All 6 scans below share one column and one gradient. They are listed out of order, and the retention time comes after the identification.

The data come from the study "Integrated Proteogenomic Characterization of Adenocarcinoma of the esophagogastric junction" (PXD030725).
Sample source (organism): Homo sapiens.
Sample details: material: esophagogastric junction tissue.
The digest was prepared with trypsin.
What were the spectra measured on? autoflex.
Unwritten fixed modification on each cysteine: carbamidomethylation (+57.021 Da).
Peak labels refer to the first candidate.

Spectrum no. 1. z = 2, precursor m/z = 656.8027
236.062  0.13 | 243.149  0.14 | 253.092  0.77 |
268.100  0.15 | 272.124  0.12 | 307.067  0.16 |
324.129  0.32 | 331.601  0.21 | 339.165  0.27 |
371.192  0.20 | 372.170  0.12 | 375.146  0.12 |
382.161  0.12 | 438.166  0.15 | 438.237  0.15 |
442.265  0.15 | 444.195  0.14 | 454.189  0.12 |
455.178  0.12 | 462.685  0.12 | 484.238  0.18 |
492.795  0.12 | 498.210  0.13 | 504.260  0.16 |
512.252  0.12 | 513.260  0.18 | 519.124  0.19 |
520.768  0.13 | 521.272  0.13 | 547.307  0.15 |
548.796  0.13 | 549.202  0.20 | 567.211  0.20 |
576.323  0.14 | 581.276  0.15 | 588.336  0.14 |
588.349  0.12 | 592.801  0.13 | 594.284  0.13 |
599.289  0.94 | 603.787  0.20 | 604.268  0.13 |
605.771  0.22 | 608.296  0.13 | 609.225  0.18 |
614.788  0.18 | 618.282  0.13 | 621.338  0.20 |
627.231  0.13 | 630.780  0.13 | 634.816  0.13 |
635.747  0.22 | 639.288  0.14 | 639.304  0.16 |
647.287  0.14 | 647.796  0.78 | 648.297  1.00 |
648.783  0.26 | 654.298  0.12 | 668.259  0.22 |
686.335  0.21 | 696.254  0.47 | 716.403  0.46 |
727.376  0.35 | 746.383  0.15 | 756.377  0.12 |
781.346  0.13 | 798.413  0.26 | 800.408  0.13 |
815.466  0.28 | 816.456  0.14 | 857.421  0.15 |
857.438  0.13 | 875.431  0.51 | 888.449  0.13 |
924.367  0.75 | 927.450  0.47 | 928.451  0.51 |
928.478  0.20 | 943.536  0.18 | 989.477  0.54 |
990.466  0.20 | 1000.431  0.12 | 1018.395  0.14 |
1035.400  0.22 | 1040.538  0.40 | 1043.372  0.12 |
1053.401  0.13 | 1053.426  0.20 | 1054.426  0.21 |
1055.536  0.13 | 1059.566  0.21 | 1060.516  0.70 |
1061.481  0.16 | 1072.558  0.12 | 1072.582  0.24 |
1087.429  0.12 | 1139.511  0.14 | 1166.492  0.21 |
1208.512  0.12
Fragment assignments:
253.092  b2
324.129  b3
438.166  b4
462.685  b8²⁺
504.260  y4
549.202  b5-H2O
567.211  b5
599.289  y10²⁺
647.796  precursor-H2O²⁺
648.297  precursor-NH3²⁺
668.259  a6
696.254  b6
746.383  y6
857.421  y7-H2O
875.431  y7
924.367  b8
989.477  y8
1035.400  b9-H2O
1053.401  b9
1060.516  y9
1166.492  b10
Proposed sequence: DHANEELDELK [99%]
Eluted at 21.6 min

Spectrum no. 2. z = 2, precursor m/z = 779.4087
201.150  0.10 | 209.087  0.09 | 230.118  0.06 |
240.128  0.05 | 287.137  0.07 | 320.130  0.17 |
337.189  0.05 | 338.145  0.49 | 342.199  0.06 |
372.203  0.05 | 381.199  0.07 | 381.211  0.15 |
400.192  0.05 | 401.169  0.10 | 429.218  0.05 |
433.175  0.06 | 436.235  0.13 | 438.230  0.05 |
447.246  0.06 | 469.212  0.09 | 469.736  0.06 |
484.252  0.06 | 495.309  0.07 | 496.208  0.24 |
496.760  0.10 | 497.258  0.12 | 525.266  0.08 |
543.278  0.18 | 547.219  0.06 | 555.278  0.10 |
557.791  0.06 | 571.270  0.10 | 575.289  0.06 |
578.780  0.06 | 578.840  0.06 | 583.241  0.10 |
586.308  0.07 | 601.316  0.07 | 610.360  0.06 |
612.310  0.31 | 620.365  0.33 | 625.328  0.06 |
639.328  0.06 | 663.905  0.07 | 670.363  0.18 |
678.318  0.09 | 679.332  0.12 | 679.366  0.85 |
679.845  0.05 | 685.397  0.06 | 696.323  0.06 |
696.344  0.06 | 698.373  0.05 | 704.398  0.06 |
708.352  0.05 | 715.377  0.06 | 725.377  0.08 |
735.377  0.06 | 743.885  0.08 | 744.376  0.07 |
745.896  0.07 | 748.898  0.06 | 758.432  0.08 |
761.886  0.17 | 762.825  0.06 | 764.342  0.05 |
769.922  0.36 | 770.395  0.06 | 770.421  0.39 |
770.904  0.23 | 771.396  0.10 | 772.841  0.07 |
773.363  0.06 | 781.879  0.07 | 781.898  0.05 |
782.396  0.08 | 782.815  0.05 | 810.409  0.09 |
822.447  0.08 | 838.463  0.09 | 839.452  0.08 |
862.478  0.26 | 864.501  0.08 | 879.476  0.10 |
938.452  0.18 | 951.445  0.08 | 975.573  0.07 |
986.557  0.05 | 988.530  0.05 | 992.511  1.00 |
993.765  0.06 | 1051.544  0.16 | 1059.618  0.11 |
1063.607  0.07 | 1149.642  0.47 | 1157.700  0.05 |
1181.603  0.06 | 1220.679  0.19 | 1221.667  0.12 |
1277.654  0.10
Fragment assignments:
320.130  b3-H2O
338.145  b3
436.235  y4
469.736  b9²⁺
496.208  b5
583.241  b6
620.365  y6
670.363  y13-H2O²⁺
678.318  b7-H2O
679.366  y13²⁺
696.323  b7
735.377  y14-NH3²⁺
743.885  y14²⁺
770.395  precursor-H2O²⁺
770.904  precursor-NH3²⁺
862.478  y8
938.452  b9
975.573  y9
1051.544  b10
1149.642  y11
1220.679  y12
Proposed sequence: AEHASSLLELASTTK [99%]
Eluted at 42.0 min

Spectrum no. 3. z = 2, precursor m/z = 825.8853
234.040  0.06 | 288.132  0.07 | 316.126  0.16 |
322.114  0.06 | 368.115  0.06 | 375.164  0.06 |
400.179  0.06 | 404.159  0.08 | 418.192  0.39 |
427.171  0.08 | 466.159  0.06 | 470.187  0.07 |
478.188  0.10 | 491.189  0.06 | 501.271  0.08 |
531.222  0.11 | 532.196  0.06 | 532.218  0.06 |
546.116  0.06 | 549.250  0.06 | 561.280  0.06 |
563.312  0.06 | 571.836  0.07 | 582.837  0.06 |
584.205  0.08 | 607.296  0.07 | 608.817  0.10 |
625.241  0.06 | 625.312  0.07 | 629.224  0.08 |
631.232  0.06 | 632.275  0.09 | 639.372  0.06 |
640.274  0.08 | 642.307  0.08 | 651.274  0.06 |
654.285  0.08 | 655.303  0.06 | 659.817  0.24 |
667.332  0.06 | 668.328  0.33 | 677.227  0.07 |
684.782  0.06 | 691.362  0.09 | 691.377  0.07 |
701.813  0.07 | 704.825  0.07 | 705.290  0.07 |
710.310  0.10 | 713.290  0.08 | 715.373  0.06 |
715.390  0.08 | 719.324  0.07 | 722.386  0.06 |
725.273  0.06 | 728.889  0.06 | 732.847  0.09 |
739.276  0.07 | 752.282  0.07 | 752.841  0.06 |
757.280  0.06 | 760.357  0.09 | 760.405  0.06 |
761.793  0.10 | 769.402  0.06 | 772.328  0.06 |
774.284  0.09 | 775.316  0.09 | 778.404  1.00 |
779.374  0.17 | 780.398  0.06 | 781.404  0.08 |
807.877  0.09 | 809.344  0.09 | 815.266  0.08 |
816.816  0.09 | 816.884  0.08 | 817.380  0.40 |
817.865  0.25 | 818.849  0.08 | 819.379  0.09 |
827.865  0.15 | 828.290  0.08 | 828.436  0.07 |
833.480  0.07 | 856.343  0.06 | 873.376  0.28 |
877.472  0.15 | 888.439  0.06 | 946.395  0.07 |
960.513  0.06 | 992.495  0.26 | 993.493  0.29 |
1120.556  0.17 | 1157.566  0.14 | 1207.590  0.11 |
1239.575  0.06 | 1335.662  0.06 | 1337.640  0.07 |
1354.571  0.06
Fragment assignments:
288.132  a2
316.126  b2
375.164  a3
418.192  int(SQTT)
531.222  b4
563.312  y5
659.817  y12-NH3²⁺
668.328  y12²⁺
691.377  y6
732.847  y13²⁺
757.280  b6-NH3
760.405  y7-H2O
778.404  y7
816.884  precursor-H2O²⁺
817.380  precursor-NH3²⁺
856.343  b7-NH3
873.376  b7
877.472  y8
992.495  y9
993.493  y9 iso1
1120.556  y10
1335.662  y12
Proposed sequence: WESQQDVSQTTVSR [99%]
Eluted at 19.7 min

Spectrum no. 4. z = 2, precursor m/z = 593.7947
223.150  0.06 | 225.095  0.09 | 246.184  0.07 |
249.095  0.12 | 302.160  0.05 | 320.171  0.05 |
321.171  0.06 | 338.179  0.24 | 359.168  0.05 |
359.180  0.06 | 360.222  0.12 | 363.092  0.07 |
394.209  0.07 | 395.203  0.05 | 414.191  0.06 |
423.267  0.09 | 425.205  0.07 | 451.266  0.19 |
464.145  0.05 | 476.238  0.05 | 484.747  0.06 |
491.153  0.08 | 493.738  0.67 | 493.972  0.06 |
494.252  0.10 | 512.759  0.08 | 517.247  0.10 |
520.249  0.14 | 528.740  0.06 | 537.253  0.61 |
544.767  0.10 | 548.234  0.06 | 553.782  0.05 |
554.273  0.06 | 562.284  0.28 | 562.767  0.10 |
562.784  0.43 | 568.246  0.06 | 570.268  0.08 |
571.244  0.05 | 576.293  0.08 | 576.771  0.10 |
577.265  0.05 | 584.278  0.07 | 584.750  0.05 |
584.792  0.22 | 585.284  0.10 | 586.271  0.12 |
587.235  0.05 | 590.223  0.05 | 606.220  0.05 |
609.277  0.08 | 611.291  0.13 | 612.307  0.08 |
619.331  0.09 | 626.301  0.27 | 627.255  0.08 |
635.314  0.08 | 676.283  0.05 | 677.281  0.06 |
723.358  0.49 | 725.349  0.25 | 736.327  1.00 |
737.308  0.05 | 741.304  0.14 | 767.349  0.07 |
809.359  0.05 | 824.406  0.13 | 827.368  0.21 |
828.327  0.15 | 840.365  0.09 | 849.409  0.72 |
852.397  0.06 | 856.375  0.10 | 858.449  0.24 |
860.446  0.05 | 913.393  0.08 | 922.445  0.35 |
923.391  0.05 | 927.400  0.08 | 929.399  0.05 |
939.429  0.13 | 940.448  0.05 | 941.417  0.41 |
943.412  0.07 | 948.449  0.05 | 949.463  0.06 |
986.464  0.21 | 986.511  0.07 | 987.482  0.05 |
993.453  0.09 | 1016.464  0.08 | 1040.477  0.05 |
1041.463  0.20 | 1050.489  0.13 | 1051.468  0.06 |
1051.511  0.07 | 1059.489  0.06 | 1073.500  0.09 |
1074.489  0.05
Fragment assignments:
246.184  y2
320.171  b3-H2O
338.179  b3
360.222  y3
414.191  b7²⁺
423.267  a4
425.205  y7²⁺
451.266  b4
491.153  int(CTDN)
493.738  y8²⁺
528.740  y9-NH3²⁺
537.253  y9²⁺
576.293  y5
584.792  precursor-H2O²⁺
585.284  precursor-NH3²⁺
611.291  b5
736.327  y6
809.359  b7-H2O
827.368  b7
849.409  y7
923.391  b8-H2O
941.417  b8
986.464  y8
1040.477  b9
1073.500  y9
Proposed sequence: ISHICTDNVK [99%]
Probably mixed in: SCDTPPPCPR (2+, m/z 593.75): b3 363.092, b4 464.145, y5 626.301, y6 723.358, y7 824.406, y8 939.429
Eluted at 9.8 min

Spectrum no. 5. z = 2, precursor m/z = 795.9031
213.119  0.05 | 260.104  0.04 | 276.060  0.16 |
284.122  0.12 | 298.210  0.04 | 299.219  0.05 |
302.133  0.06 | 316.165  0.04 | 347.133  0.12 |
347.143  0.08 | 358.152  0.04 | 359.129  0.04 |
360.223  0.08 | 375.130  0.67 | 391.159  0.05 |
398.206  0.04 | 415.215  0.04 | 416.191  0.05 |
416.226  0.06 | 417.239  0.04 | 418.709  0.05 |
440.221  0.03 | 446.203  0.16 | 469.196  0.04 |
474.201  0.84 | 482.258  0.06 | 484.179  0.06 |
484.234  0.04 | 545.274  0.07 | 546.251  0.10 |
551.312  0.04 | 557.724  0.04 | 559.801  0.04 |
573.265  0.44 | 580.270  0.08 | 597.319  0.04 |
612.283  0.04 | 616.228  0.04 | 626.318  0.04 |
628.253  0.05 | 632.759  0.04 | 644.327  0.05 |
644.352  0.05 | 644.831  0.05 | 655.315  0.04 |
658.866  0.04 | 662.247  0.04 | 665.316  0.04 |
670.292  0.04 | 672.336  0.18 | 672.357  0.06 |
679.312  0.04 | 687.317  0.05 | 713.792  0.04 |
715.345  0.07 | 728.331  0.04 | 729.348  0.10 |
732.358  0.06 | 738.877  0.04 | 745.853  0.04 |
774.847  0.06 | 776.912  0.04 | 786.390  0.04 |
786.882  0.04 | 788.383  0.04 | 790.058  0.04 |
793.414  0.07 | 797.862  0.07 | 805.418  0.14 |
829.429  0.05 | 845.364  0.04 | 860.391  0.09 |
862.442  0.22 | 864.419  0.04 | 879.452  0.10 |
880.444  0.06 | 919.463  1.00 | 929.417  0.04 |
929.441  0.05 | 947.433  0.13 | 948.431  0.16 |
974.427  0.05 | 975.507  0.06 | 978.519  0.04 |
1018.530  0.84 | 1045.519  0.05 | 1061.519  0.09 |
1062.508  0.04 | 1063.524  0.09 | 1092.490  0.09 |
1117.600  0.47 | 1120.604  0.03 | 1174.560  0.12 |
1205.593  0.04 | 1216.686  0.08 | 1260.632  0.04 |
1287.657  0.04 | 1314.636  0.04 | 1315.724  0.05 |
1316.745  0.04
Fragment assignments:
260.104  int(GMA)
276.060  b2
298.210  int(VVV)
347.143  a3
360.223  y4
375.130  b3
446.203  a4
474.201  b4
545.274  a5
573.265  b5
672.336  b6
729.348  b7
786.390  b8
786.882  precursor-H2O²⁺
788.383  y9-NH3
805.418  y9
862.442  y10
919.463  y11
1018.530  y12
1117.600  y13
1216.686  y14
1315.724  y15
Proposed sequence: CDVVVVGGGISGMAAAK [99%]
Eluted at 48.3 min

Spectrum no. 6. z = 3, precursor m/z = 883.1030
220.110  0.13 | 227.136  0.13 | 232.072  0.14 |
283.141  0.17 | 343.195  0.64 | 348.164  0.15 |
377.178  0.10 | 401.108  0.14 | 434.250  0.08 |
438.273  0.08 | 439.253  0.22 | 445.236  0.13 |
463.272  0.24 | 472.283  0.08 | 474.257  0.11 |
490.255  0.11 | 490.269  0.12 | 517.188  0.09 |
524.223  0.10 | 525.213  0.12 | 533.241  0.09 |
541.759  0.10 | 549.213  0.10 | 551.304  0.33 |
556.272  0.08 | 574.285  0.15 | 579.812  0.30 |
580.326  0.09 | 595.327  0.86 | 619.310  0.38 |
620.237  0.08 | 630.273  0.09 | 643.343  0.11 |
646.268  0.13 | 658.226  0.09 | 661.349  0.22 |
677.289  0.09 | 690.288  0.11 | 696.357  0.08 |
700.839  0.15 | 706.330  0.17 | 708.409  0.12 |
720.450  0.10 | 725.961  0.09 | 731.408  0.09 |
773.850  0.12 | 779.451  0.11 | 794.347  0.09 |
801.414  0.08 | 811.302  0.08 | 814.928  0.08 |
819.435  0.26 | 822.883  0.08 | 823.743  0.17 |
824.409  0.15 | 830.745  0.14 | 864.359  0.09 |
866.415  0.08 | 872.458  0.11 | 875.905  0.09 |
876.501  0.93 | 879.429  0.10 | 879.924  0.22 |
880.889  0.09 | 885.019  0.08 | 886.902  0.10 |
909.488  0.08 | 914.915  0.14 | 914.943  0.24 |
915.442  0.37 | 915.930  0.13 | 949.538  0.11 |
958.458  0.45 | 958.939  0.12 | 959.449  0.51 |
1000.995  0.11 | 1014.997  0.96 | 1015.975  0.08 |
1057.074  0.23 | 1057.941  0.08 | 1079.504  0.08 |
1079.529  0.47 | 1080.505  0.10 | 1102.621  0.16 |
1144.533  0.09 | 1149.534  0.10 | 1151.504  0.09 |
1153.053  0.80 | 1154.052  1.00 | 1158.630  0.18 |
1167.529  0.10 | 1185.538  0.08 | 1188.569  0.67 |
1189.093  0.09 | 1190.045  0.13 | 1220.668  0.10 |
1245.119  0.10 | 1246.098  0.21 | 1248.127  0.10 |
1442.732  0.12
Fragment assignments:
232.072  int(AC)
283.141  int(GPGA)
343.195  b4
490.269  b5
551.304  y11²⁺
579.812  y12²⁺
595.327  y5
619.310  b6
661.349  y13²⁺
708.409  y6
779.451  y7
801.414  b8-H2O
819.435  b8
872.458  b9-H2O
876.501  y8
879.429  y16²⁺
914.943  y17²⁺
915.442  y17²⁺ iso1
958.458  y18²⁺
1014.997  y19²⁺
1079.529  y20²⁺
1144.533  y21-NH3²⁺
1153.053  y21²⁺
1158.630  y12
1188.569  y22²⁺
1245.119  y23²⁺
Proposed sequence: SALAFELSACFEYGPGAPALPSHVR [99%]
Eluted at 74.4 min